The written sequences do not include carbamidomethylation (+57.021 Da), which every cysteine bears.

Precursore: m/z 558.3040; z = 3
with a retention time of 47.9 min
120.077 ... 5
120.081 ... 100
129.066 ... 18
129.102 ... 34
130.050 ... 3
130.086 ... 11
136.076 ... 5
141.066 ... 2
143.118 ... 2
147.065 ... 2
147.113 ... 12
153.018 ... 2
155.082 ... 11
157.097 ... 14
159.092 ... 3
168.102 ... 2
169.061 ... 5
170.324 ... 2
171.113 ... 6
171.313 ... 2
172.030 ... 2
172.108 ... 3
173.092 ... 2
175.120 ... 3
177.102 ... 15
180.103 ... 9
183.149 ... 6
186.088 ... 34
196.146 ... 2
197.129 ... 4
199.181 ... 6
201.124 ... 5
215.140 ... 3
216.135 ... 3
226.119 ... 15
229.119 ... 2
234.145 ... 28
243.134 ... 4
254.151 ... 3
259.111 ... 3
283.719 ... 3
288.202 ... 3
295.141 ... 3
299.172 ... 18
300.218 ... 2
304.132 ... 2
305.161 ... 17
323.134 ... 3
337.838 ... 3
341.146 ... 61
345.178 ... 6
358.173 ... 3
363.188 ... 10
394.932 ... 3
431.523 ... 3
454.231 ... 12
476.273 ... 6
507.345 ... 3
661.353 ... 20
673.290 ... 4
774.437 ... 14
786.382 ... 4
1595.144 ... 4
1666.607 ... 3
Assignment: AGGFPGADIILGQIESK (prob. 99%)
PTMs: none; Calculated monoisotopic mass: 1671.8832 Da; Intensity explained: 74%; Bonds covered: 10 of 16; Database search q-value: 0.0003; Observed mass: 1671.890 Da; Order not shown by the fragments: A1-G2, F4-D8, G12-Q13
Peak identities: 120.08 [Imm-F], 129.07 [b2], 129.10 [y1-H2O], 130.09 [y1-NH3], 143.12 [internal LG-CO], 147.11 [y1], 155.08 [internal PG], 171.11 [internal LG], 173.09 [y3-H2O^2], 186.09 [b3], 201.12 [internal DI-CO], 215.14 [internal IE-CO], 216.14 [y2-H2O], 226.12 [internal PGA], 229.12 [internal DI], 234.15 [y2], 243.13 [internal IE], 299.17 [internal LGQ], 341.15 [internal PGAD], 345.18 [y3-H2O], 363.19 [y3], 454.23 [internal PGADI], 476.27 [y4], 661.35 [y6], 673.29 [b8], 774.44 [y7], 786.38 [b9]

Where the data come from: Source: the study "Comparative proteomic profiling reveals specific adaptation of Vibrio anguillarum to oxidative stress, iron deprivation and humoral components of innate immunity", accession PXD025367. Organism: Vibrio anguillarum. The proteins were cleaved with trypsin. Tandem mass spectra were obtained on Q Exactive by means of HCD fragmentation.